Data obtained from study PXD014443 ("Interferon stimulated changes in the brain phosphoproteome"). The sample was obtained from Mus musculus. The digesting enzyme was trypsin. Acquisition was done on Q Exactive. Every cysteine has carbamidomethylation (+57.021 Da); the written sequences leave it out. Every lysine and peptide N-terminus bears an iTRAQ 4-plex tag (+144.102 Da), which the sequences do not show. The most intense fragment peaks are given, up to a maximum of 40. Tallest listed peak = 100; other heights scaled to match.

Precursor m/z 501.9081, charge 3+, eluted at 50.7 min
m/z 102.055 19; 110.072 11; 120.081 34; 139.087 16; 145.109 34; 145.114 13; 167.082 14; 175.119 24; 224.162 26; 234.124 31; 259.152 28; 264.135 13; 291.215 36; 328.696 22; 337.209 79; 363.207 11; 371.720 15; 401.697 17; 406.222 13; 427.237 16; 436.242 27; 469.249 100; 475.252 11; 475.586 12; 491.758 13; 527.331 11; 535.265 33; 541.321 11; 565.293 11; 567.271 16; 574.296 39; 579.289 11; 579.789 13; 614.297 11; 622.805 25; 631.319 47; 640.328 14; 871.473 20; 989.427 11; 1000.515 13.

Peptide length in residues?
The peptide is 9 residues long.

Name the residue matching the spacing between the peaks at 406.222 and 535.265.
The gap equals 129.043 and corresponds to glutamate (E), which has a residue mass of 129.043.

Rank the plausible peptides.
NFEES(+79.97)PERK, secure, 99%

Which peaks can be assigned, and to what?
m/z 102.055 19 [immonium E]; 110.072 11 [?]; 120.081 34 [immonium F]; 139.087 16 [?]; 145.109 34 [intact tag]; 145.114 13 [?]; 167.082 14 [?]; 175.119 24 [?]; 224.162 26 [y2(2+)]; 234.124 31 [?]; 259.152 28 [b1]; 264.135 13 [?]; 291.215 36 [y1]; 328.696 22 [y4-17(2+)]; 337.209 79 [y4(2+)]; 363.207 11 [?]; 371.720 15 [y5-98(2+)]; 401.697 17 [?]; 406.222 13 [b2]; 427.237 16 [?]; 436.242 27 [y6-98(2+)]; 469.249 100 [precursor-98(3+)]; 475.252 11 [?]; 475.586 12 [?]; 491.758 13 [?]; 527.331 11 [?]; 535.265 33 [b3]; 541.321 11 [?]; 565.293 11 [?]; 567.271 16 [?]; 574.296 39 [y8-98(2+)]; 579.289 11 [?]; 579.789 13 [?]; 614.297 11 [?]; 622.805 25 [?]; 631.319 47 [?]; 640.328 14 [?]; 871.473 20 [y6-98]; 989.427 11 [?]; 1000.515 13 [y7-98].

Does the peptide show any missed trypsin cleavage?
1: after R8.

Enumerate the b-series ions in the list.
b1, b2 and b3.